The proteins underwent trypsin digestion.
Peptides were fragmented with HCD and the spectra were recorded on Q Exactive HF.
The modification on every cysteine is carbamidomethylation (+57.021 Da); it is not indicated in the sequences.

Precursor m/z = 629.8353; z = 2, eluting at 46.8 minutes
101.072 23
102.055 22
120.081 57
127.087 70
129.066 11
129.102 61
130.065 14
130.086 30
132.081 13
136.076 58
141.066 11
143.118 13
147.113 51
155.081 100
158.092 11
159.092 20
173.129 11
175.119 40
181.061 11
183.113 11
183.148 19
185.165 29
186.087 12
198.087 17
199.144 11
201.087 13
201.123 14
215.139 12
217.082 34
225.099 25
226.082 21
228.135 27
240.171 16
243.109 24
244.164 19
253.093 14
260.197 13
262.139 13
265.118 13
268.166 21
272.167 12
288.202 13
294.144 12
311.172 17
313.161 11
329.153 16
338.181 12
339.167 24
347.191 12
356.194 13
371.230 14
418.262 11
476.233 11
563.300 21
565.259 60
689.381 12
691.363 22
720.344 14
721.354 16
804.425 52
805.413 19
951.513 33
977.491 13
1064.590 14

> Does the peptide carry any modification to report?
No reportable modification.

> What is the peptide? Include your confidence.
QNLVDTAEQLK, probability 99%

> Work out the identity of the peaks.
101.072 is a1 | 102.055 is Imm-E | 129.102 is y1-H2O | 130.086 is y1-NH3 | 147.113 is y1 | 225.099 is b2-H2O | 226.082 is b2-NH3 | 243.109 is b2 | 260.197 is y2 | 338.181 is b3-H2O | 339.167 is b3-NH3 | 356.194 is b3 | 371.230 is y3-NH3 | 689.381 is y6